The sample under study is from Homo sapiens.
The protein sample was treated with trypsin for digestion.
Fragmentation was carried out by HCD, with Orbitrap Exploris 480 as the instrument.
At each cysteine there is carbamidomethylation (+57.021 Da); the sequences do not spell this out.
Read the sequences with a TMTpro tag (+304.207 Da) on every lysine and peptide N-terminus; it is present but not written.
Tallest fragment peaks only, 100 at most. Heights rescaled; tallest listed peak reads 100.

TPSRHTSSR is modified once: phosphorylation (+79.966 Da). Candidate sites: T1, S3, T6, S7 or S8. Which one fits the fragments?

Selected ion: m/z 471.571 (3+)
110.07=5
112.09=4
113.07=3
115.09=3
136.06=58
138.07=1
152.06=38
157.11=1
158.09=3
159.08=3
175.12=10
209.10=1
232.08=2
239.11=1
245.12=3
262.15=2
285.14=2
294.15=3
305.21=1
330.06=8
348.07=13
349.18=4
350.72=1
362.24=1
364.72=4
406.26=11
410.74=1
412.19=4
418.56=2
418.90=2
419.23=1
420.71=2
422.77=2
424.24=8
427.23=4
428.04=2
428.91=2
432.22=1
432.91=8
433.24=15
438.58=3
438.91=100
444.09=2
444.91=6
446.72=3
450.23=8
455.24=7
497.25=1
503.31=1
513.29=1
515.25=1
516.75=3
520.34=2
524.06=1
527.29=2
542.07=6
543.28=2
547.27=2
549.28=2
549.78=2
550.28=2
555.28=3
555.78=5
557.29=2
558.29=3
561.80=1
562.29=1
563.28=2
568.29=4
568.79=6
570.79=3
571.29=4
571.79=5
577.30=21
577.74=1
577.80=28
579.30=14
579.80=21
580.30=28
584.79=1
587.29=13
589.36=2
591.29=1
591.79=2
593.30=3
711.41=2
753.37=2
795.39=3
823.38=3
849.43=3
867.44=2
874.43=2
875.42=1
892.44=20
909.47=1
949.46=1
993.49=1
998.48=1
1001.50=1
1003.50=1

Localization to S3 is in line with b1+ at 406.26 and b2+ at 503.31; localization to T1 is not. y5++ at 294.15, y4+ at 450.23 and y5+ at 587.29 will fit S3 but will not fit T6. For y3+ at 349.18, y4+ at 450.23 and y5+ at 587.29, S3 gives a match and placement on S7 gives none. The site turns out to be S3: TPS(ph)RHTSSR.

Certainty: 99%
Peak identities: 110.07 (H immonium); 112.09 (R-NH3 immonium); 157.11 (y1-H2O+); 158.09 (y1-NH3+); 175.12 (y1+); 245.12 (y2-NH3+); 262.15 (y2+); 285.14 (y5-H2O++); 294.15 (y5++); 305.21 (cleaved tag); 349.18 (y3+); 364.72 (b4-H3PO4++); 406.26 (b1+); 432.22 (y4-H2O+); 438.91 (prec-H3PO4+++); 450.23 (y4+); 455.24 (y8-H3PO4++); 503.31 (b2+); 527.29 (b7-H3PO4++); 587.29 (y5+); 909.47 (y8-H3PO4+)